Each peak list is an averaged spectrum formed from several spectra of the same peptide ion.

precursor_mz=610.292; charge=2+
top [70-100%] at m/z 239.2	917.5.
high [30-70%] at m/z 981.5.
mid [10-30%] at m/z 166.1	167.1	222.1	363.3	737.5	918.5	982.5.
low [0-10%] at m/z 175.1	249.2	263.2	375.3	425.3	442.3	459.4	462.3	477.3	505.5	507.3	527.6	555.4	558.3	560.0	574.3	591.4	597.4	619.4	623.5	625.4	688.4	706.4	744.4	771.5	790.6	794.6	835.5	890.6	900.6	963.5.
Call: THPM[+15.9949]NFLSEK, 99%
Modifications: oxidation on M4
Theoretical neutral mass: 1218.5703 Da
Matched intensity: 52%
Source protein: Alcohol dehydrogenase 2 (ADH2, P04707)
Protein positions: 306-315
Residues whose order the peaks leave open: P3-M4, S8-K10
Peak assignments: 222.1 is b2-NH3+ | 239.2 is b2+ | 363.3 is y3+ | 459.4 is y4-NH3+ | 560.0 is y9++ | 597.4 is b5+ | 623.5 is y5+ | 737.5 is y6+ | 744.4 is b6+ | 963.5 is y8-H2O+ | 981.5 is y8+ | 982.5 is y8+ iso1

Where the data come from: The sample material stems from Zea mays. Fragmentation technique: HCD. Low-resolution MS/MS; allow 0.5 m/z on fragment masses.